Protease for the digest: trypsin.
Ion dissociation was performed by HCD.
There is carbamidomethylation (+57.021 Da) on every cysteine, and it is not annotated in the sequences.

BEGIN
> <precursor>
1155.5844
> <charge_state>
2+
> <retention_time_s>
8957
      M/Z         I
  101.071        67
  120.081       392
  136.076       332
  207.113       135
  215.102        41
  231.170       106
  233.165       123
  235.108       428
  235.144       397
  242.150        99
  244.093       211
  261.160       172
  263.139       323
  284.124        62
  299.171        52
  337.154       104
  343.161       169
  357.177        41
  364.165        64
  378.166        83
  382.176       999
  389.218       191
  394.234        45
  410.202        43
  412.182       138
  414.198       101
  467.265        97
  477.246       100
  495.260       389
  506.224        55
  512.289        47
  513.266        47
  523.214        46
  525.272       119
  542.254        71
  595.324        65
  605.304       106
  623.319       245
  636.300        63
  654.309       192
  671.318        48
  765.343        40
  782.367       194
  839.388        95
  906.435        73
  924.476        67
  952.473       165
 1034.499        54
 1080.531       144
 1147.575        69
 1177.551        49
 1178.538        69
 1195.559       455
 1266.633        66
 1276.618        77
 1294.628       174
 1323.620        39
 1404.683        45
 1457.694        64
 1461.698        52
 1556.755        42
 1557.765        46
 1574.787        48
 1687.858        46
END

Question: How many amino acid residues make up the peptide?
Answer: 20 residues long.

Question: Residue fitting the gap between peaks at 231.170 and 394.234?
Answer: For a gap of 163.064, the match is tyrosine (Y), with residue mass 163.063.

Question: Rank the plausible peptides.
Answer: SFFLQPGEQLEQGIQDVYVL (prob. 0.99)

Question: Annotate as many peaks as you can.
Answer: immonium Q at 101.071; immonium F at 120.081; immonium Y at 136.076; a2 at 207.113; internal DV at 215.102; y2 at 231.170; internal FL-CO at 233.165; b2 at 235.108; internal VY-CO at 235.144; internal LQ at 242.150; internal QD at 244.093; internal FL at 261.160; internal VY at 263.139; internal PGE at 284.124; internal QGI at 299.171; internal QDV at 343.161; internal IQD at 357.177; b3-H2O at 364.165; internal DVY at 378.166; b3 at 382.176; internal FLQ at 389.218; y3 at 394.234; internal QPGE at 412.182; internal GIQD at 414.198; a4 at 467.265; b4-H2O at 477.246; b4 at 495.260; internal QDVY at 506.224; a5 at 595.324; b5-H2O at 605.304; b5 at 623.319; internal PGEQLE at 654.309; b8 at 906.435; b9 at 1034.499; b10 at 1147.575; b11 at 1276.618; b12 at 1404.683; b13 at 1461.698; b14-NH3 at 1557.765; b14 at 1574.787; y15 at 1687.858

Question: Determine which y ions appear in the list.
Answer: y2, y3 and y15.

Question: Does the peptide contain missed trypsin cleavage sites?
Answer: No.

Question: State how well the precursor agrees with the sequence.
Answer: The m/z calculates to 1155.5863, so the error is -1.6 ppm.